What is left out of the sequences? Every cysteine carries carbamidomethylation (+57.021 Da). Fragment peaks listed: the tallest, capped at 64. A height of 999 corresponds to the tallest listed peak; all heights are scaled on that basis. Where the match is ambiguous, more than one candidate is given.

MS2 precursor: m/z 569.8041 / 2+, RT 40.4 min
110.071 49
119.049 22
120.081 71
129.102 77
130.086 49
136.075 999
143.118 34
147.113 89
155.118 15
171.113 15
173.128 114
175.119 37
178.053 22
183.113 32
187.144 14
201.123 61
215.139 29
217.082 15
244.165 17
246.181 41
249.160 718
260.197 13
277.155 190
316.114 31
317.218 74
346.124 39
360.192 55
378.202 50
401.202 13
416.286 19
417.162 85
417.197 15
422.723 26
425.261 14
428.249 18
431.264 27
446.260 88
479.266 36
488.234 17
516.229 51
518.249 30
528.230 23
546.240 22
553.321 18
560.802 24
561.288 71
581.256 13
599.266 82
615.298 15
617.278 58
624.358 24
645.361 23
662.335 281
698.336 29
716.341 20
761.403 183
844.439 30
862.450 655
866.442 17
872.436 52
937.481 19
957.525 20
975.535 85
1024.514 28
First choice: YLTVTDEAVK (0.99)
Modifications: none | Monoisotopic mass: 1137.5918 Da | Mass error: +1.7 ppm | Backbone bonds with an ion: 9 of 9 | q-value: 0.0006
Annotated peaks:
mz,ion
129.102,y1-H2O+
130.086,y1-NH3+
136.075,imm(Y)
143.118,AV-CO internal
147.113,y1+
171.113,AV internal
173.128,TV-CO internal
183.113,TV-H2O internal
187.144,LT-CO internal
201.123,TV internal
215.139,LT internal
217.082,TD internal
246.181,y2+
249.160,a2+
277.155,b2+
316.114,DEA internal
317.218,y3+
346.124,TDE internal
360.192,b3-H2O+
378.202,b3+
417.162,TDEA internal
417.197,TVTD internal
422.723,y8-H2O++
428.249,y4-H2O+
446.260,y4+
479.266,y9-H2O++
560.802,p-H2O++
561.288,y5+
662.335,y6+
761.403,y7+
844.439,y8-H2O+
862.450,y8+
957.525,y9-H2O+
975.535,y9+

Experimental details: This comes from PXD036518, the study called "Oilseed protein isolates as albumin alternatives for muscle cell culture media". Experimental condition: organism: Brassica napus; material: rapeseed protein isolate; extract: alkaline extraction, acid precipitation, soluble at pH 7.2, ultrafiltration 3 kDa. The peptides come from proteins digested with trypsin. Instrument and fragmentation method: Orbitrap Exploris 480, HCD.